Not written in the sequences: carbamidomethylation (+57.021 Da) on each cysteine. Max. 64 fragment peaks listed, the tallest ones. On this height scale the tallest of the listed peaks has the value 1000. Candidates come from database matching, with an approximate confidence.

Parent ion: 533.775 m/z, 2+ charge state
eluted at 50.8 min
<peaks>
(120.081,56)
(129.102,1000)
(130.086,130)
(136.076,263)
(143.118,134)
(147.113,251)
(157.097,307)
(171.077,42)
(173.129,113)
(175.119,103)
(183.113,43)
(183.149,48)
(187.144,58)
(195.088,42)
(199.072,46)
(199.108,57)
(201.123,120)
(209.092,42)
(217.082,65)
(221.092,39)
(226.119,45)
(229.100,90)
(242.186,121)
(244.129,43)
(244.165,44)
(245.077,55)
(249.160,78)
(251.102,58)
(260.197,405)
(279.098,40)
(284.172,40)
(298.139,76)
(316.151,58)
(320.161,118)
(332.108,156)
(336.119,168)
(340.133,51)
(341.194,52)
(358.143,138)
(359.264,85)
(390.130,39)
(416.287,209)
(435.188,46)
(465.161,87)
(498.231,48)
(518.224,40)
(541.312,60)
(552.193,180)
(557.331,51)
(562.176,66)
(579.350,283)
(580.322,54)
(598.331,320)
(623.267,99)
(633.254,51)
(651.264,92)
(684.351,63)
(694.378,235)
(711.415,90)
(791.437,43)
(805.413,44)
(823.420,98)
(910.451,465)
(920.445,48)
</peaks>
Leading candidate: (+43.01)-LSEDYGVLK (0.99)
Modifications: carbamylation on the N-terminus
Elemental formula: C47H75N11O17
Calculated mass: 1065.5342 Da
Matched intensity: 67%
Backbone bonds with an ion: 8 of 8
From protein: Peroxiredoxin-2 (PRDX2, P32119)
Neutral mass: 1065.535 Da
Peak assignments:
<peaks>
(120.081,56) unassigned
(129.102,1000) a1
(130.086,130) y1-NH3
(136.076,263) Imm-Y
(143.118,134) unassigned
(147.113,251) y1
(157.097,307) b1
(171.077,42) unassigned
(173.129,113) unassigned
(175.119,103) unassigned
(183.113,43) unassigned
(183.149,48) unassigned
(187.144,58) unassigned
(195.088,42) unassigned
(199.072,46) internal SE-H2O
(199.108,57) unassigned
(201.123,120) unassigned
(209.092,42) unassigned
(217.082,65) internal SE
(221.092,39) internal YG
(226.119,45) b2-H2O
(229.100,90) unassigned
(242.186,121) y2-H2O
(244.129,43) b2
(244.165,44) unassigned
(245.077,55) internal ED
(249.160,78) unassigned
(251.102,58) internal DY-CO
(260.197,405) y2
(279.098,40) internal DY
(284.172,40) unassigned
(298.139,76) unassigned
(316.151,58) unassigned
(320.161,118) internal YGV
(332.108,156) internal SED
(336.119,168) internal DYG
(340.133,51) unassigned
(341.194,52) unassigned
(358.143,138) unassigned
(359.264,85) y3
(390.130,39) unassigned
(416.287,209) y4
(435.188,46) internal DYGV
(465.161,87) internal EDYG
(498.231,48) unassigned
(518.224,40) unassigned
(541.312,60) unassigned
(552.193,180) unassigned
(557.331,51) unassigned
(562.176,66) unassigned
(579.350,283) y5
(580.322,54) unassigned
(598.331,320) unassigned
(623.267,99) a5
(633.254,51) b5-H2O
(651.264,92) b5
(684.351,63) unassigned
(694.378,235) y6
(711.415,90) unassigned
(791.437,43) unassigned
(805.413,44) y7-H2O
(823.420,98) y7
(910.451,465) y8
(920.445,48) b8
</peaks>

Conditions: Sample species: Homo sapiens. Experimental condition: clinical group: histologically normal; time: adult; material: monocytes; extract: basic reversed-phase peptide fractionation; method: basic reversed-phase fractionation, LTQ Orbitrap Elite; fraction: 17. Proteins were cut into peptides with trypsin. Fragmentation = HCD.